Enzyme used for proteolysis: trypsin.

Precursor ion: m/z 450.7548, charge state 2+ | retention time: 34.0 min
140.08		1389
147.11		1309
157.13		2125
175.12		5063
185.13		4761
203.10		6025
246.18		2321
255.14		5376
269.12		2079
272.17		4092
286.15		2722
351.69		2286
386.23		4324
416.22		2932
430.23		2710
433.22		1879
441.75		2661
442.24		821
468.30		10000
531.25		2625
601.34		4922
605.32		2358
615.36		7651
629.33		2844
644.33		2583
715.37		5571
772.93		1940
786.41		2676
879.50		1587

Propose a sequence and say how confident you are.
1. ERFPVPR: firm, 99%

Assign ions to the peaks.
y1 (175.12), y2 (272.17), y4 (468.30), y5 (615.36), y6²⁺ (386.23), b2 (286.15), b3 (433.22), b5 (629.33), y2-NH3 (255.14), b2-NH3 (269.12), a5 (601.34), precursor-H2O²⁺ (441.75), precursor-NH3²⁺ (442.24)

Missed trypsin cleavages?
1 altogether: after R2.

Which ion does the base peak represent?
For m/z 468.30, the assignment is y4: the last 4 residues (PVPR), charge 1+.

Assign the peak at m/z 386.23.
That's y6²⁺ at m/z 386.23, in other words the last 6 residues (RFPVPR), charge 2+.